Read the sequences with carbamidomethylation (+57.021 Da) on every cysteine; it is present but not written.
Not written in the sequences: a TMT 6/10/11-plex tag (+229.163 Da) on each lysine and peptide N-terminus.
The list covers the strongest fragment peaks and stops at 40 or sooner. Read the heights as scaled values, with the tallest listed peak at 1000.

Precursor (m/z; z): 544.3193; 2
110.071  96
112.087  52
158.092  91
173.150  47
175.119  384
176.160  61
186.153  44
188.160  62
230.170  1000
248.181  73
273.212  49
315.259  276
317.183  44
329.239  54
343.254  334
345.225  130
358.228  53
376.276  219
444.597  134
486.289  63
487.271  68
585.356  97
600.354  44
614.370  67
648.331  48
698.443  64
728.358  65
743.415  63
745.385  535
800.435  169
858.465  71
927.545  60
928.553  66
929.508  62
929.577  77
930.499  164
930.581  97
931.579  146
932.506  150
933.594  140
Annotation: 175.119 is y1 +R, 345.225 is y3 +GL, 648.331 is y6 +SSE, 745.385 is y7 +P, 343.254 is b1 +L, 614.370 is b4 +PSS, 743.415 is b5 +E, 800.435 is b6 +G, 158.092 is y1-NH3, 728.358 is y7-NH3, 315.259 is a1, 112.087 is Imm-R-NH3, 230.170 is tag ion
Putative peptide: LPSSEGLR
Probability: 99%
Modifications: only the fixed ones; Elemental formula: C44[13C]4H83N12[15N]O15; Theoretical neutral mass: 1086.6236 Da; Precursor mass error: +0.4 ppm; Matched intensity: 58%; Organism: Rattus norvegicus; Observed mass: 1086.624 Da; Residues the ladder does not order: none

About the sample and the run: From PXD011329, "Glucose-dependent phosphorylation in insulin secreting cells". organism=Rattus norvegicus. Conditions of this sample: strain: INS-1E; material: cell lysate; medium: Krebs-Ringer bicarbonate HEPES buffer; multiplexed conditions: high glucose 16.7 mM and low glucose 2.5 mM at 5, 30 and 60 min. Enzyme: trypsin. Instrument for these spectra: LTQ Orbitrap Elite.